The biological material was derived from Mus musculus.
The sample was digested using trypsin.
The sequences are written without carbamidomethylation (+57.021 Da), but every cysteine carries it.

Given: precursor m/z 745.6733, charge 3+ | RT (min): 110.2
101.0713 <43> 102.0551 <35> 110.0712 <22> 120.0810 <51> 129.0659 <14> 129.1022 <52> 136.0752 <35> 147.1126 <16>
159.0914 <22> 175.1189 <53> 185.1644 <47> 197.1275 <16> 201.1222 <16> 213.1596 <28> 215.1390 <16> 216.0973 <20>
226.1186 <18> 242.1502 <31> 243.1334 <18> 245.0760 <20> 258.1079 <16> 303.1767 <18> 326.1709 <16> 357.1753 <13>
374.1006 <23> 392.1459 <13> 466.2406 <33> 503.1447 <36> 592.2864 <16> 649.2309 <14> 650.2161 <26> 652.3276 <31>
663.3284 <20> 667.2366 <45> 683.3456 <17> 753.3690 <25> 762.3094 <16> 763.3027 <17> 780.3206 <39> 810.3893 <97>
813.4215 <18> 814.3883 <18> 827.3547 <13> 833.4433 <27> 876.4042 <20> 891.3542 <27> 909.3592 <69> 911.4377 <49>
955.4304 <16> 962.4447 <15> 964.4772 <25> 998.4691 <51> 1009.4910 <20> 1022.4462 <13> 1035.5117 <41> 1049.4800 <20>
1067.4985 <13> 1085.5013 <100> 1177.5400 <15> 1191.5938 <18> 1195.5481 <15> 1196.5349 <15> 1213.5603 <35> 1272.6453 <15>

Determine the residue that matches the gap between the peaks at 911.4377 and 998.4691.
The match is serine (S): gap 87.0314, residue mass 87.0320.

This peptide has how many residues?
Number of residues: 18.

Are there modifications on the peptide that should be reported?
Yes; oxidation on M2.

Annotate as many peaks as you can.
175.1189: y1; 303.1767: y2; 466.2406: y3; 753.3690: y5; 810.3893: y6; 911.4377: y7; 998.4691: y8; 1085.5013: y9; 1213.5603: y10; 667.2366: b5; 780.3206: b6; 909.3592: b7; 1022.4462: b8; 1067.4985: y9-H2O; 1195.5481: y10-H2O; 1196.5349: y10-NH3; 374.1006: b3-NH3; 503.1447: b4-NH3; 649.2309: b5-H2O; 650.2161: b5-NH3; 762.3094: b6-H2O; 763.3027: b6-NH3; 891.3542: b7-H2O; 101.0713: a1; 215.1390: int(IE-CO); 216.0973: int(QS); 242.1502: int(IQ); 243.1334: int(IE); 245.0760: int(DE); 392.1459: int(DEF); 102.0551: imm E; 120.0810: imm F; 136.0752: imm Y; 159.0914: imm W

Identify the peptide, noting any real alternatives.
QM[+15.9949]DEFIEIQSSTGTWYQR
Match confidence: confident, 99%